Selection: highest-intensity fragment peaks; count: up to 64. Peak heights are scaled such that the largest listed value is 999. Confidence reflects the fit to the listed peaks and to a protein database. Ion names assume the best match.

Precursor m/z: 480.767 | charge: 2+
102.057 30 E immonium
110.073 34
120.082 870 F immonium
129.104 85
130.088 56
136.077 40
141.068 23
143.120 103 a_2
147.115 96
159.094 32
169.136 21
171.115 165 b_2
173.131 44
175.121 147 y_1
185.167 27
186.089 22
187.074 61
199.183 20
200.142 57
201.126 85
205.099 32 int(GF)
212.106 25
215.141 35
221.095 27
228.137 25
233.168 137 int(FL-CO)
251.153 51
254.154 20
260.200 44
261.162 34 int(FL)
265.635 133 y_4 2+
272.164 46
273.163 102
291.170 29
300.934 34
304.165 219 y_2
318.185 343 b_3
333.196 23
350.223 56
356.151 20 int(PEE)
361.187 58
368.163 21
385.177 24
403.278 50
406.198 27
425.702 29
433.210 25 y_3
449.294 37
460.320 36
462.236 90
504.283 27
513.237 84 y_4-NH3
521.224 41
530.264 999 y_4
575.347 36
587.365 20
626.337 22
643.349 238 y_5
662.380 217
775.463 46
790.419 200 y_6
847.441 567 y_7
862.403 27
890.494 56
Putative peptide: IGFLPEER [high, 99%]
Formula: C44H69N11O13
Calculated mass: 959.5076 Da
Backbone bonds with an ion: 7 of 7
Measured neutral mass: 959.519 Da

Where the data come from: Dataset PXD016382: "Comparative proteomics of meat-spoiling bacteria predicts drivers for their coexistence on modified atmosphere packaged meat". Sample conditions: material: bacterial cells; medium: meat simulation medium; time: exponential growth phase. Proteins were digested with trypsin. Recorded with HCD fragmentation (instrument: Q Exactive HF-X).